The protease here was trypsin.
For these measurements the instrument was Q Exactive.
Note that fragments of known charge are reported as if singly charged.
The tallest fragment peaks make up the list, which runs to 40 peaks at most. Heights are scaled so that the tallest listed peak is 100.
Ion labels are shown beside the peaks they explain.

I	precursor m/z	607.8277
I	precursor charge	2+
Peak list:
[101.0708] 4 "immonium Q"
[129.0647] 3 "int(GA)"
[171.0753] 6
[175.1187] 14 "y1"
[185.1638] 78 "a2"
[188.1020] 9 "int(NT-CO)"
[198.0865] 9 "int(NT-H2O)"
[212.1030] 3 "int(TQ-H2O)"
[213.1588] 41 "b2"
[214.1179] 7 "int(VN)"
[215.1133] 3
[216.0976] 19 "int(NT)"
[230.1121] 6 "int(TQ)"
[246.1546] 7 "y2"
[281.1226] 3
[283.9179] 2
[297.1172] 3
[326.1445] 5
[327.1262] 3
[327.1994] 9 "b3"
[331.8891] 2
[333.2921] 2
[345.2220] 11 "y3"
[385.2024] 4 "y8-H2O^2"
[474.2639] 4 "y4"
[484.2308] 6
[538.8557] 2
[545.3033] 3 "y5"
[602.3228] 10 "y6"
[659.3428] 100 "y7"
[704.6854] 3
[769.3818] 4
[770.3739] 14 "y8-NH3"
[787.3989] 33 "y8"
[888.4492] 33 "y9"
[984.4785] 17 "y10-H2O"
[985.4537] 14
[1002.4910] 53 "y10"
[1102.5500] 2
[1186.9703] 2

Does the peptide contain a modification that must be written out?
No reportable modification.

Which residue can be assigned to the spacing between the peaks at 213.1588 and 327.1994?
The observed gap, 114.0406, agrees with the residue mass of asparagine (N), 114.0429.

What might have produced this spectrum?
IVNTQGGAEVAR
How sure: 99%
Close rivals: none found

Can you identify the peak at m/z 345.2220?
Identity of m/z 345.2220: y3 - the last 3 residues (VAR), charge 1+.

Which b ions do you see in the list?
b2 and b3.